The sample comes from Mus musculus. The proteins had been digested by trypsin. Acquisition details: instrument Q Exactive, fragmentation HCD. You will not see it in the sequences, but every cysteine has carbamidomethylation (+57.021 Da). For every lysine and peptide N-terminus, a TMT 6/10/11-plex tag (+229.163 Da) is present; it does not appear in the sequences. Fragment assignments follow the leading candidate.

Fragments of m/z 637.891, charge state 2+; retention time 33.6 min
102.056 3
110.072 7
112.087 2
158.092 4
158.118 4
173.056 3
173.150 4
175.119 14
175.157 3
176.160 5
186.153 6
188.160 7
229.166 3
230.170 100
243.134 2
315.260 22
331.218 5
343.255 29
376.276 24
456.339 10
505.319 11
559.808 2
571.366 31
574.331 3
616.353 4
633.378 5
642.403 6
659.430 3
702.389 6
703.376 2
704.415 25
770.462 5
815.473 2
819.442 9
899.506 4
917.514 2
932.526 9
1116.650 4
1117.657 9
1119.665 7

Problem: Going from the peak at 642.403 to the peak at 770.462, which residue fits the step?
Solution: The spacing comes out at 128.059. That corresponds to glutamine (Q), residue mass 128.059.

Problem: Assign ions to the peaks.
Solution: {"y1 +K": 376.276, "y2 +E": 505.319, "y3 +Q": 633.378, "y4 +A": 704.415, "y5 +D": 819.442, "y6 +I": 932.526, "b1 +I": 343.255, "b2 +I": 456.339, "b3 +D": 571.366, "b4 +A": 642.403, "b5 +Q": 770.462, "b6 +E": 899.506, "y3-NH3": 616.353, "a1": 315.260, "imm(E)": 102.056, "intact tag": 230.170}

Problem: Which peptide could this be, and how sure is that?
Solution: IIDAQEK - 0.99

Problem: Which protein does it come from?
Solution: Disabled homolog 2-interacting protein (Dab2ip, Q3UHC7), residues 1130 to 1136; it is shared, with other genes numbering 1.

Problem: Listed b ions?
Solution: b1, b2, b3, b4, b5 and b6.

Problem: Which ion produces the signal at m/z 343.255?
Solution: m/z 343.255 is b1: the first residue (I), charge 1+.